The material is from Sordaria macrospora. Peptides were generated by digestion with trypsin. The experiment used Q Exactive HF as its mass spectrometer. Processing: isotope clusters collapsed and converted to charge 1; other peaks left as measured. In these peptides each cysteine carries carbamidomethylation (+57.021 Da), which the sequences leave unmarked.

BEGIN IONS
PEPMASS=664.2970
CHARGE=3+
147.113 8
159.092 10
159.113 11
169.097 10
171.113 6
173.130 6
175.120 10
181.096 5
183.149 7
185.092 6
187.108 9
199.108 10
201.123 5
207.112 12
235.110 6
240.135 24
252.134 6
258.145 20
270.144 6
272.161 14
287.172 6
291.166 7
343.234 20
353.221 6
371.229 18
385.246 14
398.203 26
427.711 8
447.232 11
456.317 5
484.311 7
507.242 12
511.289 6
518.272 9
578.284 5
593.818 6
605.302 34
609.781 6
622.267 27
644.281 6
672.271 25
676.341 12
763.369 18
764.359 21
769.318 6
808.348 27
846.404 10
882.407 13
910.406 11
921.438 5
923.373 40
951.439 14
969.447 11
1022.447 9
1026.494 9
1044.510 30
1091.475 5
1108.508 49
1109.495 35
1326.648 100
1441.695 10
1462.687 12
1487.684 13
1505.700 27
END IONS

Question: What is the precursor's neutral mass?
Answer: Neutral mass = 3 × (m/z − 1.00728) = 1989.869 Da.

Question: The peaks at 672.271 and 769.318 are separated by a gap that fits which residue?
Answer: Observed difference: 97.047. Matching residue: proline (P). Residue mass: 97.053.

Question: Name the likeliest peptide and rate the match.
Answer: FSGNHEPISVDWDSEGSK
Certainty: high

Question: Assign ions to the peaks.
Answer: {"147.113": "y1", "159.092": "imm(W)", "207.112": "a2", "235.110": "b2", "291.166": "y3", "507.242": "y5", "622.267": "y6", "644.281": "a6", "672.271": "b6", "769.318": "b7", "808.348": "y7", "882.407": "b8", "923.373": "y8", "951.439": "b9-H2O", "969.447": "b9", "1022.447": "y9", "1091.475": "y10-H2O", "1109.495": "y10"}

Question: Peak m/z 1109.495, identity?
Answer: The identity of the m/z 1109.495 peak is y10: the last 10 residues (SVDWDSEGSK), charge 1+.